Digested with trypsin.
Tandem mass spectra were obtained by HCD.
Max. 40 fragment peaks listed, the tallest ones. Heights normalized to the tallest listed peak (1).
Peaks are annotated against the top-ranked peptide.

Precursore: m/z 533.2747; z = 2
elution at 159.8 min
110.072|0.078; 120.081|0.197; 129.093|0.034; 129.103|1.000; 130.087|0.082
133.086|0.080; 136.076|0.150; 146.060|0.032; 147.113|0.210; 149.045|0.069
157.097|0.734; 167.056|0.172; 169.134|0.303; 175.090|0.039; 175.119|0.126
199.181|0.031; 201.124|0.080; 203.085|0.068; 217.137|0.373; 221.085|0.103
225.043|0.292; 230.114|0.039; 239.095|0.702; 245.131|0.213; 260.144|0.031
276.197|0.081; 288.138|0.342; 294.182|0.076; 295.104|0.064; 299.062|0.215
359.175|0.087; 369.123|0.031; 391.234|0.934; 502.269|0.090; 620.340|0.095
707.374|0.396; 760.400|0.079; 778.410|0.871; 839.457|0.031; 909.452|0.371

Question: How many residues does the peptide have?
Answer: Peptide length = 9 residues.

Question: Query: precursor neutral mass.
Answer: 1064.535 Da = 2 × (m/z − 1.00728).

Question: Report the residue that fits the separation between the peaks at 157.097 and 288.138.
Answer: The step is 131.041; methionine (M) has residue mass 131.040 and matches it.

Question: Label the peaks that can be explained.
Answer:
y1 147.113
y2 294.182
y3 391.234
y5 620.340
y6 707.374
y7 778.410
y8 909.452
b1 157.097
b2 288.138
b3 359.175
y1-NH3 130.087
y4-NH3 502.269
y7-H2O 760.400
a1 129.103
a2 260.144
MA-CO internal 175.090
MA internal 203.085
TQ internal 230.114
PF internal 245.131
immonium F 120.081

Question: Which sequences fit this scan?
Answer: (carb)-LMASTQPFK
Match probability: 99%
Runners-up: nothing close

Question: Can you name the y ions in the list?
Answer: y1, y2, y3, y5, y6, y7 and y8.

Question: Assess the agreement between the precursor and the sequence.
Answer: Expected m/z 533.2735; deviation +2.2 ppm.

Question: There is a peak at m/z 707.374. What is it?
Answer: You are looking at y6 at m/z 707.374, which corresponds to the last 6 residues (STQPFK), charge 1+.

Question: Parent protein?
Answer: Poly(A)-specific ribonuclease PARN (PARN, O95453), residues 327 to 335.